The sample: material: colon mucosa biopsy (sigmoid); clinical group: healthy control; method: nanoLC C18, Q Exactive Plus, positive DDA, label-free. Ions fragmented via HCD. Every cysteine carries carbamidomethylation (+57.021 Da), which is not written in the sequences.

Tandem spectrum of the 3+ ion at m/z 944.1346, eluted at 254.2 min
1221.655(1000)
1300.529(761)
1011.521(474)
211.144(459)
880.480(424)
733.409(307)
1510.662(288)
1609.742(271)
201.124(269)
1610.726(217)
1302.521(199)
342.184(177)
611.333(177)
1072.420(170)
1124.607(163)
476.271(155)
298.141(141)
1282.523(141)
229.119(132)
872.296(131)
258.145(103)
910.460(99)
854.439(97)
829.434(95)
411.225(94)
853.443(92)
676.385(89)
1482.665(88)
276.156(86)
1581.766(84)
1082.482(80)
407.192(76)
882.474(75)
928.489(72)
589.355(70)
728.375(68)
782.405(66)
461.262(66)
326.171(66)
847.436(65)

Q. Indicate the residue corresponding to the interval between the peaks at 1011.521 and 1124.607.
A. The gap amounts to 113.086; the matching residue is leucine or isoleucine (L/I) at residue mass 113.084.

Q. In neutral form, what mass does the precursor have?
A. 2829.382 Da, from (m/z − 1.00728) × 3.

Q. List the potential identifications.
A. ISILQ[Deamidated]CHGDCDPLVPLMFGSLTVEK
Match confidence: 0.99

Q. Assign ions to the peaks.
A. b2 at 201.124 | internal PL at 211.144 | internal VE at 229.119 | y2-H2O at 258.145 | y2 at 276.156 | internal DPL at 326.171 | internal PLM at 342.184 | y4 at 476.271 | y5 at 589.355 | y11 2+ at 611.333 | y6 at 676.385 | y7 at 733.409 | y8 at 880.480 | b8 at 910.460 | y9 at 1011.521 | y10 at 1124.607 | y11 at 1221.655 | b11-H2O at 1282.523 | b11 at 1300.529 | a13 at 1482.665 | b13 at 1510.662 | b14 at 1609.742

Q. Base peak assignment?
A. Assignment for m/z 1221.655: y11, i.e. the last 11 residues (PLMFGSLTVEK), charge 1+.